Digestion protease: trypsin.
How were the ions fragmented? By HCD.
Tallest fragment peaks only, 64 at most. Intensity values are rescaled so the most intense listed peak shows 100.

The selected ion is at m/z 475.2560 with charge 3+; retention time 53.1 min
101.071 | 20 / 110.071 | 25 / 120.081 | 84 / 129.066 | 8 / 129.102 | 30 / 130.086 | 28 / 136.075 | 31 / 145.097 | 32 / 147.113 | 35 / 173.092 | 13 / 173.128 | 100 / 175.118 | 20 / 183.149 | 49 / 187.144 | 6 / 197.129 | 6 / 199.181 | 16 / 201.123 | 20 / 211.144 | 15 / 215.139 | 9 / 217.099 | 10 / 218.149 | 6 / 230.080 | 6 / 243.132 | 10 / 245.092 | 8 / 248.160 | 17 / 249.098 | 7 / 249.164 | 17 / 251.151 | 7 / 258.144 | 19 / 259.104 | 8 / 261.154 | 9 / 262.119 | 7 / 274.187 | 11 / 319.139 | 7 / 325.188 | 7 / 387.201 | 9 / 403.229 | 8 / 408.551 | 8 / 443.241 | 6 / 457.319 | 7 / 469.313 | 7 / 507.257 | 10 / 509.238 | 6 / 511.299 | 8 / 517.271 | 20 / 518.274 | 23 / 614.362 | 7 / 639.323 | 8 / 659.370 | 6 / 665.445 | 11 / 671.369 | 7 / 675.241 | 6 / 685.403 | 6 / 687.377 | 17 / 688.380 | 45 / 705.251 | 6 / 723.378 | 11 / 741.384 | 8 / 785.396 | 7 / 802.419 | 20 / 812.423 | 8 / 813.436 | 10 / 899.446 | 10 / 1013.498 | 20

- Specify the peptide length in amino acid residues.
  13 residues.

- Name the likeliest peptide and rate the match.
  SIPINSATEHLNK [99%]

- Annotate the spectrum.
  173.128 a2, 147.113 y1, 129.102 y1-H2O, 130.086 y1-NH3, 110.071 imm(H), 201.123 b2, 1013.498 y9, 723.378 y6-H2O, 507.257 y9++, 899.446 y8, 261.154 y2, 639.323 b12++, 511.299 y4, 408.551 y11+++, 812.423 y7, 741.384 y6, 325.188 internal-PIN